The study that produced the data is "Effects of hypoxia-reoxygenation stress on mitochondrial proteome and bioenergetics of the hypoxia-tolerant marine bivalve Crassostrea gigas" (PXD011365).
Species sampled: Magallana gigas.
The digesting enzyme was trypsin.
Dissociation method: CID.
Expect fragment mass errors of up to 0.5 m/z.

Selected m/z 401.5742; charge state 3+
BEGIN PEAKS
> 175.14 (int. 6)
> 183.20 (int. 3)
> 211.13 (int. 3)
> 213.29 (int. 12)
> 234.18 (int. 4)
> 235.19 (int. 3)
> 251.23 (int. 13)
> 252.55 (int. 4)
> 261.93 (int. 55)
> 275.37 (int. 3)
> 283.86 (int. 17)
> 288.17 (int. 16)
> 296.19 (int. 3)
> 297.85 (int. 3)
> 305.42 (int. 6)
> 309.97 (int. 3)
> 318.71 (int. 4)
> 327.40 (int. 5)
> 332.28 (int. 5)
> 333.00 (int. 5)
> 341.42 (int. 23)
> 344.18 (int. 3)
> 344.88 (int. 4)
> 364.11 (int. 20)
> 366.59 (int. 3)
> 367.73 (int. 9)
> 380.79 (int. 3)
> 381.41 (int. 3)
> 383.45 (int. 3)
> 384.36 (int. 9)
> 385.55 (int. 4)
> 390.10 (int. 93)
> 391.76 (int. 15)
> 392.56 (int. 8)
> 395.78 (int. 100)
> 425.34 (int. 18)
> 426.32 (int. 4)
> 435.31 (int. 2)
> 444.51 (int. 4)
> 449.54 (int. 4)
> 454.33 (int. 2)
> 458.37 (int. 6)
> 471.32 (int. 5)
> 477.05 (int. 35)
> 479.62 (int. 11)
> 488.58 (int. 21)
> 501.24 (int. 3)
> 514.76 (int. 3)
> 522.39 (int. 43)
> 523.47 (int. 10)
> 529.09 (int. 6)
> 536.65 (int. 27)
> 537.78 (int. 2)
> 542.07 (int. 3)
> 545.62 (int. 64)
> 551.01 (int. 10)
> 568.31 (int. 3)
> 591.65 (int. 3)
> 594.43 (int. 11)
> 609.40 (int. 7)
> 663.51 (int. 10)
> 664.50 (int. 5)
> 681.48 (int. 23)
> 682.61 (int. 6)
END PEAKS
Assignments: 175.14 y1 +R, 288.17 y2 +L, 425.34 y3 +H, 213.29 y3^2+, 522.39 y4 +P, 261.93 y4^2+, 609.40 y5 +S, 488.58 y8^2+ +RPL, 545.62 y9^2+ +N, 364.11 y9^3+, 384.36 b3 +LNR, 594.43 b5 +PL, 681.48 b6 +S, 341.42 b6^2+, 390.10 b7^2+ +P, 458.37 b8^2+ +H, 211.13 b2-17, 395.78 parent-18^3+, 426.32 y3 isotope, 523.47 y4 isotope, 682.61 b6 isotope
Matches: {"LNRPLSPHLR": 0.99}
Modified residues: none | Molecular formula: C53H91N19O13 | Monoisotopic mass: 1201.7044 Da | Precursor error: -3.0 ppm | Matched intensity: 67% | Bond coverage: 8 of 9 | Measured neutral mass: 1201.701 Da | Stretches of unproven order: P4-L5